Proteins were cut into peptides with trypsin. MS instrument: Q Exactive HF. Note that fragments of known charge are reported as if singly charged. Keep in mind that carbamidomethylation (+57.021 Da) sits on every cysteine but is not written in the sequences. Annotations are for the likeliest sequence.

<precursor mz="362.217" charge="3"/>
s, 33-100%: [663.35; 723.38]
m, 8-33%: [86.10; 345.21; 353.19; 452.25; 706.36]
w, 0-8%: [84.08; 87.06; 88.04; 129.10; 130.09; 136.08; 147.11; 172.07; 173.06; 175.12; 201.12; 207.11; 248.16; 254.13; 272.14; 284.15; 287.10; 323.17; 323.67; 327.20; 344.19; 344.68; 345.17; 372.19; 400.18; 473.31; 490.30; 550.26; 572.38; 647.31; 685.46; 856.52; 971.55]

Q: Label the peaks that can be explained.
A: 84.08 [imm K-NH3] | 86.10 [imm L/I] | 87.06 [imm N] | 88.04 [imm D] | 129.10 [y1-H2O] | 130.09 [y1-NH3] | 147.11 [y1] | 201.12 [a2] | 248.16 [y2] | 287.10 [DGN internal] | 327.20 [y3-H2O] | 345.21 [y3] | 372.19 [a4] | 400.18 [b4] | 473.31 [y4] | 572.38 [y5] | 685.46 [y6] | 856.52 [y8] | 971.55 [y9]

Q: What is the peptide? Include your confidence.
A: IDGNLVKPTK
Conf.: 0.99

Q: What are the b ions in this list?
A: b4.

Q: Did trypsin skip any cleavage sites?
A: Missed cleavages: none.

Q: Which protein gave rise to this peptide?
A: Leukotriene A-4 hydrolase homolog (SMACR_09169, A0A8S9A0X3), residues 174 to 183.